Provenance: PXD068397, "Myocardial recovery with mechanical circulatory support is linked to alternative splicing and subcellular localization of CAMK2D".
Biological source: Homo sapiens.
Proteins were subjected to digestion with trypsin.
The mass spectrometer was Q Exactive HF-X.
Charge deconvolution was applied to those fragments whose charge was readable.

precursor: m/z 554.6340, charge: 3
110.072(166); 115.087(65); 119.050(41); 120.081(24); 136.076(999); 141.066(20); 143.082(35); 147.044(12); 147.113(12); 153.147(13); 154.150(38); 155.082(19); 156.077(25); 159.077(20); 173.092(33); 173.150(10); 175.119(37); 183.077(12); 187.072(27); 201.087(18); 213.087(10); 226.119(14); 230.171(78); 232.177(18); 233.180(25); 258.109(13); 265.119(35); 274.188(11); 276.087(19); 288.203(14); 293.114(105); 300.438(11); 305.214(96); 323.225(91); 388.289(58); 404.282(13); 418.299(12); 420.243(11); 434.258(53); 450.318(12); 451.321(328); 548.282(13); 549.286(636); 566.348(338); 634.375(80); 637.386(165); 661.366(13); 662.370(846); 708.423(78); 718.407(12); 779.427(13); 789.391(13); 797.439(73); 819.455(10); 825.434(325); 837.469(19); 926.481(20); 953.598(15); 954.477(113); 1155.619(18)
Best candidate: [+304.2071]-EDLYEAADK[+304.2071] [0.99]
Mods: a TMTpro tag on the N-terminus and a TMTpro tag on K9; Molecular formula: C61[13C]14H118N12[15N]4O25; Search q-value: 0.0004; Neutral mass: 1660.880 Da; Residues whose order the peaks leave open: none
Matched peaks: 136.076 imm. Y | 662.370 b3 | 549.286 b2 | 566.348 y2 | 451.321 y1 | 825.434 b4 | 637.386 y3 | 954.477 b5 | 293.114 int. YE | 305.214 intact tag | 634.375 a3 | 708.423 y4 | 797.439 a4 | 115.087 int. AA-CO | 434.258 b1 | 143.082 int. AA | 265.119 int. YE-CO | 173.092 int. EA-CO | 187.072 int. AD | 159.077 int. AD-CO | 926.481 a5 | 837.469 y5 | 201.087 int. EA | 258.109 int. AAD | 183.077 int. EA-H2O | 819.455 y5-H2O